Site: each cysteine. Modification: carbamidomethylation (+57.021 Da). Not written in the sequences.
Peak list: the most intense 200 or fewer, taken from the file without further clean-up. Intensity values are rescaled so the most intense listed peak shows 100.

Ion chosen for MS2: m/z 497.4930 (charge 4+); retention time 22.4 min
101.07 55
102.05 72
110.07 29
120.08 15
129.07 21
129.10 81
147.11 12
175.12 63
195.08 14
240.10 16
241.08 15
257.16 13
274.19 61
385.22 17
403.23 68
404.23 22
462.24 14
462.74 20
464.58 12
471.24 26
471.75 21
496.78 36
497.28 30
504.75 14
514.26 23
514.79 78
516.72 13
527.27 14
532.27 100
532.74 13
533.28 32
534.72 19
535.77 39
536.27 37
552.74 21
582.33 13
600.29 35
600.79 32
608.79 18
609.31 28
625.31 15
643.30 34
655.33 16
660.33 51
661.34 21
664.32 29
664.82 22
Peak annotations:
y4: 532.27
imm. E: 102.05
y3: 403.23
y1: 175.12
y2: 274.19
imm. Q: 101.07
y5: 660.33
b9++: 535.77
b9++ 13C: 536.27
b10++: 600.29
y5-NH3: 643.30
y4 13C: 533.28
b10++ 13C: 600.79
b11++: 664.32
imm. H: 110.07
b8++: 471.24
y4-H2O: 514.26
b11++ 13C: 664.82
y3 13C: 404.23
b8++ 13C: 471.75
y5 13C: 661.34
y3-H2O: 385.22
imm. F: 120.08
b8-H2O++: 462.24
y2-NH3: 257.16
Rank 1: KFELQHGTEEQQEEVR, firm
Formula: C84H131N25O31; Calculated monoisotopic mass: 1985.9443 Da; Error: -0.7 ppm; Explained intensity: 64%; Bond coverage: 8 of 15; Source protein: Pre-mRNA-processing factor 6 (PRPF6, O94906); Residues: 883-898; Protein's organism: Homo sapiens; Neutral mass: 1985.943 Da; Cleavage: one end was not made by the enzyme

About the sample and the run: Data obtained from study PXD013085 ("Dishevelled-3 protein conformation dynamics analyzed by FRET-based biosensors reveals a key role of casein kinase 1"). Origin (species): Homo sapiens. Sample conditions: strain: HEK293; material: immunoprecipitated FLAG-DVL3 gel band from cells; genotype: FLAG-DVL3 overexpression; extract: TiO2 phosphopeptide enrichment; method: nanoLC-MS/MS DDA HCD, 65 min gradient. enzyme=trypsin. Fragmented using HCD.